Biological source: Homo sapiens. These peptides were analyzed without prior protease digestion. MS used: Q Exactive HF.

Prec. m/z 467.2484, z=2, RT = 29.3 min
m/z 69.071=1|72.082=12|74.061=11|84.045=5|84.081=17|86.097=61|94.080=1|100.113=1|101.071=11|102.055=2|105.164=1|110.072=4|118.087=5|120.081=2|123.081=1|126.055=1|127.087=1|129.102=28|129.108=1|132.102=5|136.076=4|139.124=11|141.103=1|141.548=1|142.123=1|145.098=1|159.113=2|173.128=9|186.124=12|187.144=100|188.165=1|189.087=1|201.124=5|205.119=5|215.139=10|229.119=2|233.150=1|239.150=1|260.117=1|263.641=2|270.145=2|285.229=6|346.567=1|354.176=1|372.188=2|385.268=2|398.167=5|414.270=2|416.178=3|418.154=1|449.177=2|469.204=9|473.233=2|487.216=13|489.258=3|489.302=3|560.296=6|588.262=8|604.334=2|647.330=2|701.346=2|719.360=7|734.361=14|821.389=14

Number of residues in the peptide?
9 residues long.

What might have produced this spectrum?
1) TLDDGKATL	highly likely, 85%
2) AENTATLTL	less likely, 5%

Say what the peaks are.
132.102 [y1] | 233.150 [y2] | 489.302 [y5] | 604.334 [y6] | 719.360 [y7] | 215.139 [b2] | 701.346 [b7] | 414.270 [y4-H2O] | 74.061 [a1] | 187.144 [a2] | 186.124 [internal-GK] | 201.124 [internal-LD-CO] | 229.119 [internal-LD] | 372.188 [internal-DGKA] | 416.178 [internal-DDGK] | 84.081 [imm(K-NH3)] | 86.097 [imm(L/I)]

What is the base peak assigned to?
m/z 187.144 corresponds to a2, i.e. the first 2 residues (TL), charge 1+, minus CO.

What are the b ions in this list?
b2 and b7.